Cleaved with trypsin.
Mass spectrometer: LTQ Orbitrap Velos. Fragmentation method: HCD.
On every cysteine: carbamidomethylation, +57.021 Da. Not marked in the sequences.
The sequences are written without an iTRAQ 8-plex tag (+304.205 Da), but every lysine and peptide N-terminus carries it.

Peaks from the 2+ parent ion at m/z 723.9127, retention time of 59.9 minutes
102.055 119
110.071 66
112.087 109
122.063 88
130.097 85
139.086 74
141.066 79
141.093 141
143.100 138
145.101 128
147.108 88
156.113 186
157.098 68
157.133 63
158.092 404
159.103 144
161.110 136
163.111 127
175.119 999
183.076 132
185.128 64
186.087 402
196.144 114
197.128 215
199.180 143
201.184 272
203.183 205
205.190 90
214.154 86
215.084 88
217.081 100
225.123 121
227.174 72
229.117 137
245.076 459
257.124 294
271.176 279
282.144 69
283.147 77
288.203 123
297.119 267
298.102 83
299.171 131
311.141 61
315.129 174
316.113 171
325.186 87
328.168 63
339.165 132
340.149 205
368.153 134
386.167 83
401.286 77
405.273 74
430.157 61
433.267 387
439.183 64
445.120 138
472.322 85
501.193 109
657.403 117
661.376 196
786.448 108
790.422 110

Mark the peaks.
y(1) +R 175.119, y(2) +L 288.203, y(3) +L 401.286, y(4) +A 472.322, y(6) +AN 657.403, y(7) +E 786.448, b(1) +Q 433.267, b(3) +LD 661.376, b(4) +E 790.422, y(1)-17 158.092, y(2)-17 271.176, a(1) 405.273, internal-ANA 257.124, internal-EAN-18 297.119, internal-DEA-18 298.102, internal-NAL 299.171, internal-EAN 315.129, internal-DEA 316.113, internal-EANA 386.167, internal-DEAN 430.157, imm. E 102.055, imm. R-17 112.087

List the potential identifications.
QLDEANALLR (very strong, 99%)